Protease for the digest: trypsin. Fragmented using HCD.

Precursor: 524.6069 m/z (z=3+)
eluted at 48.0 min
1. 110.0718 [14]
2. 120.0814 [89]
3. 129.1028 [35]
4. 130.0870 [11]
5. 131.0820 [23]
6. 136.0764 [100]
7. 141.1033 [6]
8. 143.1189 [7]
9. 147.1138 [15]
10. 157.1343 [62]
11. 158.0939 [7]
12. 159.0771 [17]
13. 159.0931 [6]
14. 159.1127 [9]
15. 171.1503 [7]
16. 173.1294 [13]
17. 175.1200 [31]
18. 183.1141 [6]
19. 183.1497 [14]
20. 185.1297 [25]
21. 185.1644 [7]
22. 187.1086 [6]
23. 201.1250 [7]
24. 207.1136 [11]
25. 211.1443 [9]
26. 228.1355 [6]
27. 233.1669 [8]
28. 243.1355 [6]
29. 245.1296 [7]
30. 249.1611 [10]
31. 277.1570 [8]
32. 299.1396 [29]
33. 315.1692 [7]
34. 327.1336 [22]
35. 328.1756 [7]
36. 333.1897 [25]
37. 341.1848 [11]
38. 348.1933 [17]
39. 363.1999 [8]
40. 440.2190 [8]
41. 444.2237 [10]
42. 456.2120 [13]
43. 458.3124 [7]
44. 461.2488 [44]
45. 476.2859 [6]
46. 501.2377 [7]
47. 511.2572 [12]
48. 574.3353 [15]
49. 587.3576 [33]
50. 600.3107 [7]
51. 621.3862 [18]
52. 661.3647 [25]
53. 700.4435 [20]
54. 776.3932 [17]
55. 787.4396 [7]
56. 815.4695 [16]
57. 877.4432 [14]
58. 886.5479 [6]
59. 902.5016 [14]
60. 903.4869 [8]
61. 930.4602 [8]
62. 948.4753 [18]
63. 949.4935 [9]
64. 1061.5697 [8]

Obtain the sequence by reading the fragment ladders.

The precursor ion at m/z 524.6069 carries charge 3+, so its neutral mass is 1570.799 Da.

y ladder from the C-terminus, baseline water + proton = 19.018:
y1 175.1200: +156.1022 = R
y3 333.1897: +158.0697 = a gap that fits A + S, or G + T (order open)
y4 461.2488: +128.0591 = Q
y5 574.3353: +113.0865 = L/I
y6 661.3647: +87.0294 = S
y7 776.3932: +115.0285 = D
y8 877.4432: +101.0500 = T
y9 948.4753: +71.0321 = A
y10 1061.5697: +113.0944 = L/I
From the last y ion up to MH+: 510.24 = an unread stretch

b-ion series, N-terminus onward, starting at 1.007 (a proton):
b2 185.1297: +184.1224 = a gap that fits A + L/I (order open)
b3 348.1933: +163.0636 = Y
b4 511.2572: +163.0639 = Y

These singly charged ions give only part of the sequence: <gap 184.1224>YYLATDSLQ<gap 158.0697>R. I and L are not distinguished.

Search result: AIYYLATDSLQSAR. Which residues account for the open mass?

AI accounts for the 184.1224 gap (calc. 184.121).
SA accounts for the 158.0697 gap (calc. 158.069).
Its calculated mass is 1570.799 Da, and the precursor gives 1570.799.

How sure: secure
Ion assignments: y1 175.1200, y3 333.1897, y4 461.2488, y5 574.3353, y6 661.3647, y7 776.3932, y8 877.4432, y9 948.4753, y10 1061.5697, b2 185.1297, b3 348.1933, b4 511.2572, y1-NH3 158.0939, y4-NH3 444.2237, y9-H2O 930.4602, a2 157.1343, internal-SA-CO 131.0820, internal-SA 159.0771, internal-SL-CO 173.1294, internal-SL-H2O 183.1141, internal-SL 201.1250, internal-IY-CO 249.1611, internal-IY 277.1570, internal-YY-CO 299.1396, internal-YY 327.1336, internal-IYY 440.2190, imm. Y 136.0764
Likely interfering peptide: FSDLELIGR/2 at m/z 525.29, with y4 458.3124, y5 587.3576, y6 700.4435, y7 815.4695, y8 902.5016